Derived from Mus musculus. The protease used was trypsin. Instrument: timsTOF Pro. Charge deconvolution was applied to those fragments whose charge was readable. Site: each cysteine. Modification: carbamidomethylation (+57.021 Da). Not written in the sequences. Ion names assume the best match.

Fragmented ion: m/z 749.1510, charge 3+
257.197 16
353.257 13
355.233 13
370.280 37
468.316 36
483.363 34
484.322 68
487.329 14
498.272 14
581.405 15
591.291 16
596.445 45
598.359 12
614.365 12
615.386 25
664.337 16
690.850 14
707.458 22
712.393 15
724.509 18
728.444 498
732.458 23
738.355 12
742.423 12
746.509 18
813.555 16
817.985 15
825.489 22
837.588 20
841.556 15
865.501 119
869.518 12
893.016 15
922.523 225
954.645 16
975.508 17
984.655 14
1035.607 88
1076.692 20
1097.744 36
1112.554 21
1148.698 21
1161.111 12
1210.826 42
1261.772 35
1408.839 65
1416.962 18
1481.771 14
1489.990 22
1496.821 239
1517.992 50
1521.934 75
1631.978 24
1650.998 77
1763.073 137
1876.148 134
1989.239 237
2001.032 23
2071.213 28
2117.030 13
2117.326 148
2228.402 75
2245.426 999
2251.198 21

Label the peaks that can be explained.
484.322 [y4], 728.444 [y6], 865.501 [y7], 922.523 [y8], 1035.607 [y9], 1148.698 [y10], 1261.772 [y11], 1408.839 [y12], 1521.934 [y13], 825.489 [y14^2], 1763.073 [y15], 1876.148 [y16], 1989.239 [y17], 2117.326 [y18], 257.197 [b2], 370.280 [b3], 483.363 [b4], 596.445 [b5], 724.509 [b6], 837.588 [b7], 984.655 [b8], 1097.744 [b9], 1210.826 [b10], 1517.992 [b13], 614.365 [y5-NH3], 353.257 [b3-NH3], 1489.990 [a13], 2245.426 [precursor], 355.233 [internal LLQ], 468.316 [internal ILLQ], 487.329 [internal LFLL]

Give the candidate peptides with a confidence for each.
KKILLQLFLLLGHPFPVIR
Conf.: secure
Other possibilities: none in contention

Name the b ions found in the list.
b2, b3, b4, b5, b6, b7, b8, b9, b10 and b13.